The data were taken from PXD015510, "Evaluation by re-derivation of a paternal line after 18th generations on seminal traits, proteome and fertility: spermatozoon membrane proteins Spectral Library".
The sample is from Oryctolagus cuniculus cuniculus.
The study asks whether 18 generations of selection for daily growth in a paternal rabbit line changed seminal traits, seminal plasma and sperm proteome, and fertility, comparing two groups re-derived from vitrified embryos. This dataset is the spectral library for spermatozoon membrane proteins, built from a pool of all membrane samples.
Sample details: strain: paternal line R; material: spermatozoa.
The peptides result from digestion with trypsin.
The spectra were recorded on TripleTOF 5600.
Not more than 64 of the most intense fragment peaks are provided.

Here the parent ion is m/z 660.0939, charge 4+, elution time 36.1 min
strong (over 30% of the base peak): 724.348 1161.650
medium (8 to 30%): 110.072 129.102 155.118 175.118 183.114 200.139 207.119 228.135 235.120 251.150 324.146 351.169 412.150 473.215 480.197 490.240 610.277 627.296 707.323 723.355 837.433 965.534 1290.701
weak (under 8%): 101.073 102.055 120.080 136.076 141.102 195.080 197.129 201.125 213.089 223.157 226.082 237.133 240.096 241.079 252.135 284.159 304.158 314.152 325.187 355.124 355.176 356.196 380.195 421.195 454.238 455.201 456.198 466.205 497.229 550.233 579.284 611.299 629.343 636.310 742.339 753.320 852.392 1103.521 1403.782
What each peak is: 102.06: Imm-E; 110.07: Imm-H; 175.12: y1+; 197.13: internal PV; 200.14: a2+; 223.16: internal HL-CO; 228.14: b2+; 235.12: internal PH; 237.13: internal VH; 251.15: internal HL; 304.16: y2+; 314.15: y4++; 324.15: internal HW; 356.20: b3+; 380.20: internal HLE; 421.20: internal PHW; 466.21: internal DNVH; 473.22: y3-NH3+; 490.24: y3+; 610.28: y4-NH3+; 627.30: y4+; 707.32: y5-NH3+; 724.35: y5+; 837.43: y6+; 965.53: y7+; 1161.65: y9+; 1290.70: y10+; 1403.78: y11+
Call: NLQENGLDNVHLEPVKIPHWER (very high)
Elemental formula: C117H181N35O35; Monoisotopic mass: 2636.3459 Da; Mass error: +0.2 ppm; Bonds covered: 12 of 21; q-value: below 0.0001; Taxon: Oryctolagus cuniculus; Neutral mass: 2636.346 Da; Order not shown by the fragments: N1-L2, E4-H11, P14-V15